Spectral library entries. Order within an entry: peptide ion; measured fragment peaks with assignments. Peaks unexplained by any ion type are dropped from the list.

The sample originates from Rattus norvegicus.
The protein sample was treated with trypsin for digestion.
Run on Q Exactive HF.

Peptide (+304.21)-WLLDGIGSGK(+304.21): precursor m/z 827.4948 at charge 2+
#1 305.214[13] [whole tag]
#2 451.319[9] [y1]
#3 463.298[13] [a1]
#4 491.293[34] [b1]
#5 508.341[11] [y2]
#6 576.382[4] [a2]
#7 595.373[8] [y3]
#8 604.377[26] [b2]
#9 652.394[31] [y4]
#10 717.462[15] [b3]
#11 765.479[6] [y5]
#12 822.500[46] [y6]
#13 832.488[40] [b4]
#14 889.510[17] [b5]
#15 937.526[21] [y7]
#16 974.599[9] [a6]
#17 1002.595[16] [b6]
#18 1050.611[17] [y8]
#19 1059.614[7] [b7]
#20 1146.647[5] [b8]
#21 1163.695[15] [y9]
#22 1653.980[100] [precursor]
ID confidence: 99%

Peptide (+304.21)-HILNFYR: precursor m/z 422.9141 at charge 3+
#1 110.071[18] [imm H]
#2 120.081[8] [imm F]
#3 136.076[11] [imm Y]
#4 158.092[4] [y1-NH3]
#5 175.119[15] [y1]
#6 221.640[19] [b1^2+]
#7 228.134[6] [int LN]
#8 234.124[5] [int NF-CO]
#9 262.119[4] [int NF]
#10 305.214[18] [whole tag]
#11 321.156[11] [y2-NH3]
#12 338.182[6] [y2]
#13 375.202[3] [int LNF]
#14 414.278[35] [a1]
#15 442.273[100] [b1]
#16 468.225[5] [y3-NH3]
#17 485.250[5] [y3]
#18 527.362[6] [a2]
#19 555.357[13] [b2]
#20 582.266[4] [y4-NH3]
#21 599.293[17] [y4]
#22 712.377[15] [y5]
#23 825.460[3] [y6]
ID confidence: 99%

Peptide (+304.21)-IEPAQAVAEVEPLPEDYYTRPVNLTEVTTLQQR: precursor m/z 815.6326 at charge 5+
#1 175.119[11] [y1]
#2 199.108[10] [int EP-CO]
#3 201.087[15] [int AE]
#4 201.123[9] [int VT]
#5 227.102[11] [int EP]
#6 297.156[20] [int PAQ]
#7 300.155[10] [int VAE]
#8 342.129[15] [int PED]
#9 418.298[16] [b1]
#10 431.236[10] [y3]
#11 544.322[13] [y4]
#12 547.341[88] [b2]
#13 644.393[18] [b3]
#14 645.367[18] [y5]
#15 715.431[68] [b4]
#16 746.416[38] [y6]
#17 843.489[66] [b5]
#18 845.485[22] [y7]
#19 914.526[100] [b6]
#20 974.526[15] [y8]
#21 1013.595[28] [b7]
#22 1075.572[12] [y9]
#23 1084.632[13] [b8]
#24 1498.823[12] [y13]
#25 1755.971[8] [y15]
#26 2406.203[17] [y20-NH3]
ID confidence: 99%